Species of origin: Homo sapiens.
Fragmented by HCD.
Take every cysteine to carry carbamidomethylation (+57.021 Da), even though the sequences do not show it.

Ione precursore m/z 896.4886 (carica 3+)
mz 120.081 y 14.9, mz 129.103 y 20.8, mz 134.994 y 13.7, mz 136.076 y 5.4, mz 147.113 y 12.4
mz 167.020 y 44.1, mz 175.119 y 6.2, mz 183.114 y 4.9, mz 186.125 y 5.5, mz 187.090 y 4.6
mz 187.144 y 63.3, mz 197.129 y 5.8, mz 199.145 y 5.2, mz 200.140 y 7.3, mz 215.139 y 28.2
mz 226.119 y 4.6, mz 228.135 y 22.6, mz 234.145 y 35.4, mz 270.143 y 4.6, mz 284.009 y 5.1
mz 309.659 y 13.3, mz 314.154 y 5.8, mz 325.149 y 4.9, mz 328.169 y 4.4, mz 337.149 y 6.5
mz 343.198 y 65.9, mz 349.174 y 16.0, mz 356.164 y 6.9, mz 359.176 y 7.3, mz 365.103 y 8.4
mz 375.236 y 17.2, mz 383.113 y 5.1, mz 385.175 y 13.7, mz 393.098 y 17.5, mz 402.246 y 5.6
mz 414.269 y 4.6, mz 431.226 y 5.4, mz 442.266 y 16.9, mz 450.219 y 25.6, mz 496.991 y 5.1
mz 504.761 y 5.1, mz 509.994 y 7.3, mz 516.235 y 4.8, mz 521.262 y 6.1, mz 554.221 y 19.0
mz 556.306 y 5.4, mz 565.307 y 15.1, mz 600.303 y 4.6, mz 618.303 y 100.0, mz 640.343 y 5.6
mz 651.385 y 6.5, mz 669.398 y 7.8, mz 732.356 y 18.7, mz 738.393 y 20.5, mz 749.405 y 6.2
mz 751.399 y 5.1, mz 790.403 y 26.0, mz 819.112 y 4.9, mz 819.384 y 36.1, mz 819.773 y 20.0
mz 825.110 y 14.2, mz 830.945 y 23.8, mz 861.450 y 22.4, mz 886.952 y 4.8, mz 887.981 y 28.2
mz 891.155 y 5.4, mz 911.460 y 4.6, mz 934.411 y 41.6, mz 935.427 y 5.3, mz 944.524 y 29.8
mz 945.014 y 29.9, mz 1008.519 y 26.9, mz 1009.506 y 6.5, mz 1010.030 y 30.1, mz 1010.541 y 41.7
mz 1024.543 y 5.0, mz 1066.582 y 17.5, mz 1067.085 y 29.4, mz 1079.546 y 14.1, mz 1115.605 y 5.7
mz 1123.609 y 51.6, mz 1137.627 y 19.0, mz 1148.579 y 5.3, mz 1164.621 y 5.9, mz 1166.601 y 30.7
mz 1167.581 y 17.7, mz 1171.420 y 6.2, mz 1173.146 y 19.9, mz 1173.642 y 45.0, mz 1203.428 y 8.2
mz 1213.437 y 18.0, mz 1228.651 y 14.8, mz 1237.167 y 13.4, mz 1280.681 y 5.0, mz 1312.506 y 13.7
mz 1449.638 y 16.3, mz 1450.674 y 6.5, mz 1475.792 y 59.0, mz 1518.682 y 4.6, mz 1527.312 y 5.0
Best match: TIQVNLMLNGKPVISAFAGDKDVTR
Posterior probability: 99%
Modifications: none
Calculated mass: 2686.4476 Da
Precursor error: -1.4 ppm
Intensity explained: 53%
Cleavages seen: 17 of 24
Protein match: Cerebellin-4 (CBLN4, Q9NTU7)
Protein positions: 134-158
Taxon: Homo sapiens
Fragment assignments: 120.081 is imm(F), 175.119 is y1, 186.125 is int. GK, 187.144 is a2, 197.129 is b2-H2O, 200.140 is int. QV-CO, 215.139 is b2, 228.135 is int. QV, 343.198 is b3, 359.176 is int. NLM, 375.236 is y3, 414.269 is a4, 431.226 is y8 2+, 442.266 is b4, 504.761 is y9 2+, 556.306 is b5, 640.343 is y12 2+, 651.385 is b6-H2O, 669.398 is b6, 738.393 is y14 2+, 790.403 is y7, 825.110 is y23 3+, 830.945 is y16 2+, 861.450 is y8, 887.981 is y17 2+, 944.524 is y18 2+, 1008.519 is y9, 1010.030 is y19 2+, 1010.541 is b9-NH3, 1066.582 is y20 2+, 1067.085 is y20 2+ isotope, 1079.546 is y10, 1123.609 is y21 2+, 1148.579 is y11-H2O, 1164.621 is y22-NH3 2+, 1166.601 is y11, 1173.146 is y22 2+, 1173.642 is y22 2+ isotope, 1228.651 is y23-NH3 2+, 1237.167 is y23 2+, 1475.792 is y14